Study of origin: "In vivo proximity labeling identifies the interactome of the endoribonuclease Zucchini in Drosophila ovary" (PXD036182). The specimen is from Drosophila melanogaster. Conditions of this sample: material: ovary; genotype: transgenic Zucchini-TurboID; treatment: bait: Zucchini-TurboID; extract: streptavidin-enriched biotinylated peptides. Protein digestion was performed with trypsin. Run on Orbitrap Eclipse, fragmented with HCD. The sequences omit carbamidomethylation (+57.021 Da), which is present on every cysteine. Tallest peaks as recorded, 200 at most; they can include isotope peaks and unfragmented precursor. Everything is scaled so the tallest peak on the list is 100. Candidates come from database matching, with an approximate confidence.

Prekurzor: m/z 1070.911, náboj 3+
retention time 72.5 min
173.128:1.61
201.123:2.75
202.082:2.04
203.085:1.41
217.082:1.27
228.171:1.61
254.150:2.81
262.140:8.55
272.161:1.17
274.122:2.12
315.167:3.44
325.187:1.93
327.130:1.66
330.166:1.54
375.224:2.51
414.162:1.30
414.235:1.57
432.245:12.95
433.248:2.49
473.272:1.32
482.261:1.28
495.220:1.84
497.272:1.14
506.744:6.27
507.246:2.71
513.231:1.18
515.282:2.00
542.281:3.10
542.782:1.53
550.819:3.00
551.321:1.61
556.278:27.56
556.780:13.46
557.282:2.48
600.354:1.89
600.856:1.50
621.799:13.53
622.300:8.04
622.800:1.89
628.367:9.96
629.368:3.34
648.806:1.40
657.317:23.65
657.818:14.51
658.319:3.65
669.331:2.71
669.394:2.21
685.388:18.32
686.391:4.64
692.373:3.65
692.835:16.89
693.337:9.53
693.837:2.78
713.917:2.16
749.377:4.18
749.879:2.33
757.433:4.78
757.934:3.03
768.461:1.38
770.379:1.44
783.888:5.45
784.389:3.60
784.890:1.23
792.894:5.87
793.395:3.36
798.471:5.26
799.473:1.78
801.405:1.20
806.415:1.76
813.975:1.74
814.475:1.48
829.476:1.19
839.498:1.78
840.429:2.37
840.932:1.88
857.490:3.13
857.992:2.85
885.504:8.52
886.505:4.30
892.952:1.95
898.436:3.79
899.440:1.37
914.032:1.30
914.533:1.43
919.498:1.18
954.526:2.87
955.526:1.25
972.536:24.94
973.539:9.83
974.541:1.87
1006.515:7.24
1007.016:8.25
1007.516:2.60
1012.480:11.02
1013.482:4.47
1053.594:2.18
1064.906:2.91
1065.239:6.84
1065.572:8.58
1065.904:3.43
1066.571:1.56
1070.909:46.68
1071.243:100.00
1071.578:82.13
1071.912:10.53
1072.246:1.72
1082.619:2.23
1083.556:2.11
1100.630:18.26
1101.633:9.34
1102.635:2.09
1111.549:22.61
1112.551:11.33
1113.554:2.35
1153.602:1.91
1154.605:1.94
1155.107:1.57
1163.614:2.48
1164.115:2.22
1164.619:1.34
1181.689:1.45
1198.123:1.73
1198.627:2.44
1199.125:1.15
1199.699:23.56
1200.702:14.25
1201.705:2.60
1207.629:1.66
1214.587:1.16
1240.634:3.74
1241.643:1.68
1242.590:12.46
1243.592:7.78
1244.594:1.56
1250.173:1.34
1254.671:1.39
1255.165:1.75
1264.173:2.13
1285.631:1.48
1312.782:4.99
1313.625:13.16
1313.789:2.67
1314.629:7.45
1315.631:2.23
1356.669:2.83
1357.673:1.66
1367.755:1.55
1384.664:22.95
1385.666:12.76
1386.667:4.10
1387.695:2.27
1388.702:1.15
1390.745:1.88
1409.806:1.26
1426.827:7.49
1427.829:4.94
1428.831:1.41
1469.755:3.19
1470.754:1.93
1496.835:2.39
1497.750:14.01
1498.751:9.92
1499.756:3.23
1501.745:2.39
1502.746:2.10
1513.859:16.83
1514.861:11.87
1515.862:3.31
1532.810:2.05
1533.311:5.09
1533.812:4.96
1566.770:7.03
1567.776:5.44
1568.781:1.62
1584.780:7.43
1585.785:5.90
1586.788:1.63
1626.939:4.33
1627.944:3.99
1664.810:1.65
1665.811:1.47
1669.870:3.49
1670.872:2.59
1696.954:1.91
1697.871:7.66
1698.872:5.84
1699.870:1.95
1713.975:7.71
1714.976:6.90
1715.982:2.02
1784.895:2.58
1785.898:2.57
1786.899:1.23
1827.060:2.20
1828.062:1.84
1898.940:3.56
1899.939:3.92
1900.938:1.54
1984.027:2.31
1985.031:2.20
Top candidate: [Gln->pyro-Glu]-QSGASVRTQNVMAALSISNIVKSSLGPVGLDK
Confidence: 99%
Molecular formula: C137H236N40O46S | Explained intensity: 94% | Taxon: Drosophila melanogaster | Precursor neutral mass: 3209.711 Da
Ions assigned: 1071.243 = parent+++ 13C, 1071.578 = parent+++ 13C2, 1070.909 = parent+++, 556.278 = b11++, 972.536 = y10, 657.317 = b13++, 1199.699 = y12, 1384.664 = b14, 1111.549 = b11, 685.388 = y7, 1100.630 = y11, 692.835 = b14++, 1513.859 = y15, 657.818 = b13++ 13C, 1200.702 = y12 13C, 1497.750 = b15, 621.799 = b12++, 556.780 = b11++ 13C, 1313.625 = b13, 432.245 = y4, 1385.666 = b14 13C, 1242.590 = b12, 1514.861 = y15 13C, 1112.551 = b11 13C, 1012.480 = b10, 1071.912 = parent+++ 13C3, 628.367 = y6, 1498.751 = b15 13C, 973.539 = y10 13C, 693.337 = b14++ 13C, 1101.633 = y11 13C, 1065.572 = parent-NH3+++ 13C, 262.140 = y2, 885.504 = y9, 1007.016 = b20++ 13C, 622.300 = b12++ 13C, 1243.592 = b12 13C, 1713.975 = y17, 1697.871 = b17, 1426.827 = y14, 1314.629 = b13 13C, 1584.780 = b16, 1006.515 = b20++, 1566.770 = b16-H2O, 1714.976 = y17 13C, 1065.239 = parent-NH3+++, 506.744 = b10++, 1585.785 = b16 13C, 792.894 = b16++, 1698.872 = b17 13C, 783.888 = b16-H2O++, 1567.776 = b16-H2O 13C, 798.471 = y8, 1533.311 = b31++ 13C, 1312.782 = y13, 1533.812 = b31++ 13C2, 1427.829 = y14 13C, 757.433 = y15++, 686.391 = y7 13C, 1013.482 = b10 13C, 1626.939 = y16, 886.505 = y9 13C, 749.377 = b15++, 1386.667 = b14 13C2, 1627.944 = y16 13C, 1899.939 = b19 13C, 898.436 = b9, 658.319 = b13++ 13C2, 784.389 = b16-H2O++ 13C, 1898.940 = b19, 1669.870 = a17, 315.167 = int(ISN), 1065.904 = parent-NH3+++ 13C2, 793.395 = b16++ 13C, 629.368 = y6 13C, 1515.862 = y15 13C2, 1499.756 = b15 13C2, 1469.755 = a15, 857.490 = y17++, 757.934 = y15++ 13C, 550.819 = y11++, 1064.906 = parent-H2O+++, 954.526 = y10-H2O, 857.992 = y17++ 13C, 1356.669 = a14, 254.150 = int(GPV), 693.837 = b14++ 13C2, 201.123 = int(LS), 669.331 = b7, 507.246 = b10++ 13C, 1313.789 = y13 13C, 1007.516 = b20++ 13C2, 1201.705 = y12 13C2, 1670.872 = a17 13C, 1784.895 = b18, 1785.898 = b18 13C, 375.224 = y3, 433.248 = y4 13C, 1163.614 = b23++, 557.282 = b11++ 13C2, 1198.627 = b24-H2O++ 13C, 1496.835 = y15-NH3, 840.429 = b17-H2O++, 1113.554 = b11 13C2, 749.879 = b15++ 13C, 1315.631 = b13 13C2, 1082.619 = y11-H2O, 1164.115 = b23++ 13C, 1827.060 = y18, 713.917 = y14++, 274.122 = int(MAA), 1083.556 = a11, 1102.635 = y11 13C2, 1532.810 = b31++, 202.082 = int(SN), 1715.982 = y17 13C2, 892.952 = b18++, 1699.870 = b17 13C2, 1154.605 = b23-H2O++, 1470.754 = a15 13C, 1696.954 = y17-NH3, 622.800 = b12++ 13C2, 600.354 = y12++, 840.932 = b17-H2O++ 13C, 974.541 = y10 13C2, 495.220 = b6-H2O, 1828.062 = y18 13C, 799.473 = y8 13C, 1255.165 = b25-H2O++ 13C, 813.975 = y16++, 1198.123 = b24-H2O++, 327.130 = b4, 1357.673 = a14 13C, 1586.788 = b16 13C2, 1568.781 = b16-H2O 13C2, 173.128 = int(LS-CO), 228.171 = int(VK), 551.321 = y11++ 13C, 414.235 = y4-H2O, 1155.107 = b23-H2O++ 13C, 1244.594 = b12 13C2, 1900.938 = b19 13C2, 600.856 = y12++ 13C, 1285.631 = a13, 814.475 = y16++ 13C, 1181.689 = y12-H2O, 770.379 = b8, 914.533 = y18++ 13C, 203.085 = int(MA), 1428.831 = y14 13C2, 648.806 = b13-NH3++, 1254.671 = b25-H2O++, 899.440 = b9 13C, 1164.619 = b23++ 13C2, 914.032 = y18++, 414.162 = b5, 482.261 = int(PVGLD), 1409.806 = y14-NH3, 955.526 = y10-H2O 13C, 1786.899 = b18 13C2, 784.890 = b16-H2O++ 13C2, 513.231 = b6, 272.161 = int(ALS), 1214.587 = a12, 1199.125 = b24-H2O++ 13C2